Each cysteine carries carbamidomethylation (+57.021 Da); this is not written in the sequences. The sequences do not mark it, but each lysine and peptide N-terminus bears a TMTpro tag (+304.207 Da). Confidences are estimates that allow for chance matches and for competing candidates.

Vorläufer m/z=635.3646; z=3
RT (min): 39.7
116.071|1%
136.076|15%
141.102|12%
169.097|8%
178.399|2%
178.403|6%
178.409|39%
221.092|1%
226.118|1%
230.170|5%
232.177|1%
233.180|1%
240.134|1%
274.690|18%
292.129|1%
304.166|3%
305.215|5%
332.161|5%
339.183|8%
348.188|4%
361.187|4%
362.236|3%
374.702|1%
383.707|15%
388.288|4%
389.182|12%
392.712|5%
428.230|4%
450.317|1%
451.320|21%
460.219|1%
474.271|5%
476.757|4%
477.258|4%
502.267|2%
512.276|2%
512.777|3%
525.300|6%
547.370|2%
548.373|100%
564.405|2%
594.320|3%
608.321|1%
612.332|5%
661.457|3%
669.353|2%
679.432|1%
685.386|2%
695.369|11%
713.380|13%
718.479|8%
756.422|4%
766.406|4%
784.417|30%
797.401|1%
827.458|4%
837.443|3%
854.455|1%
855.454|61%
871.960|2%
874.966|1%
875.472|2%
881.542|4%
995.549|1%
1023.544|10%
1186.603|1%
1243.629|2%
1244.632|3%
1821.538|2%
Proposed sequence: GYSTAAPAYGLPK [0.99]
Elemental formula: C76[13C]14H140N16[15N]4O24
Calculated monoisotopic mass: 1903.0700 Da
Precursor mass error: +1.0 ppm
Matched intensity: 73%
Bonds covered: 11 of 12
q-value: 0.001
Neutral mass: 1903.072 Da
Fragment ions:
451.32,y1
548.37,y2
274.69,y2^2+
661.46,y3
718.48,y4
881.54,y5
362.24,b1
525.30,b2
612.33,b3
713.38,b4
784.42,b5
855.45,b6
1023.54,b8
1186.60,b9
1243.63,b10
594.32,b3-H2O
695.37,b4-H2O
766.41,b5-H2O
837.44,b6-H2O
685.39,a4
756.42,a5
827.46,a6
995.55,a8
141.10,AP-CO internal
169.10,AP internal
221.09,YG internal
240.13,AAP internal
292.13,AYG internal
332.16,PAY internal
389.18,PAYG internal
502.27,PAYGL internal
136.08,immonium Y
305.22,whole tag
1244.63,b10 isotope

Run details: The sample derives from Homo sapiens. Peptides were produced with trypsin as the protease. How were the spectra acquired? On Orbitrap Fusion Lumos, using HCD.